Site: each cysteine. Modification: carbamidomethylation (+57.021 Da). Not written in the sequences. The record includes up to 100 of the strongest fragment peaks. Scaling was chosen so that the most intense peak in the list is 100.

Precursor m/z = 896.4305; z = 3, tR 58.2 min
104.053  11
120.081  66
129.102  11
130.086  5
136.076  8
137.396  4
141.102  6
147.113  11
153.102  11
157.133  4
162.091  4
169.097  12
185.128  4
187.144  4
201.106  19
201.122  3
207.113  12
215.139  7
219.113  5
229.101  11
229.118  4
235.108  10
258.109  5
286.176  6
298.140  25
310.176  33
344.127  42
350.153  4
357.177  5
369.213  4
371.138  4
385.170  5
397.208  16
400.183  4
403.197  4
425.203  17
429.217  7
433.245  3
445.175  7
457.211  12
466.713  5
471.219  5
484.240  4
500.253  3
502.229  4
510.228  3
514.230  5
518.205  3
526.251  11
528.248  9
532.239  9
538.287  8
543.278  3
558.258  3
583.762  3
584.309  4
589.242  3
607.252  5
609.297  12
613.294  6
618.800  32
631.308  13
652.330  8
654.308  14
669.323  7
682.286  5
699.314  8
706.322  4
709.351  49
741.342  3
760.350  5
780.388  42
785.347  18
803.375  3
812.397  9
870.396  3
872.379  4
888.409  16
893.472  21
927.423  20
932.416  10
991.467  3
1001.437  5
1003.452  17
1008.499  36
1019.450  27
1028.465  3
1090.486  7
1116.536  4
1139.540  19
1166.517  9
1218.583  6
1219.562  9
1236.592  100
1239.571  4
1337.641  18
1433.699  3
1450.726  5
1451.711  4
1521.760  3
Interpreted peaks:
147.113	y1+ +K
310.176	y2+ +Y
425.203	y3+ +D
538.287	y4+ +I
652.330	y5+ +N
709.351	y6+ +G
780.388	y7+ +A
893.472	y8+ +L
1008.499	y9+ +D
1139.540	y10+ +M
1236.592	y11+ +P
618.800	y11++
1337.641	y12+ +T
669.323	y12++
1450.726	y13+ +L
1521.760	y14+ +A
235.108	b2+ +FS
403.197	b4+ +PA
532.239	b5+ +E
631.308	b6+ +V
760.350	b7+ +E
888.409	b8+ +Q
1019.450	b9+ +M
1166.517	b10+ +F
129.102	y1-H2O+
130.086	y1-NH3+
991.467	y9-NH3+
1218.583	y11-H2O+
514.230	b5-H2O+
613.294	b6-H2O+
870.396	b8-H2O+
1001.437	b9-H2O+
207.113	a2+
141.102	int PA-CO
157.133	int AL-CO
169.097	int PA
185.128	int AL
187.144	int LT-CO
201.106	int PM-CO
201.122	int EV-CO
215.139	int LT
219.113	int FA
229.101	int PM
229.118	int EV
258.109	int EQ
286.176	int ALT
298.140	int PAE
344.127	int PMD
350.153	int MFA
357.177	int VEQ
385.170	int SPAE
397.208	int PAEV
400.183	int GNID
433.245	int FALT
445.175	int TPMD
457.211	int PMDL
526.251	int PAEVE
528.248	int PMDLA
654.308	int PAEVEQ
104.053	imm M
120.081	imm F
136.076	imm Y
Match: FSPAEVEQMFALTPMDLAGNIDYK
Confidence: 0.99
Formula: C121H183N27O38S2
Theoretical neutral mass: 2686.2659 Da
Protein: Myosin regulatory light chain 2, atrial isoform (MYL7, Q01449)
Residues: 138-161
Observed mass: 2686.270 Da
Residues the ladder does not order: F1-S2, P3-A4

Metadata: The sample comes from Homo sapiens. The sample: material: right atrium biopsy; clinical group: mitral valve regurgitation; fraction: 5. Proteins were digested with trypsin. Spectra were recorded on Q Exactive using HCD fragmentation.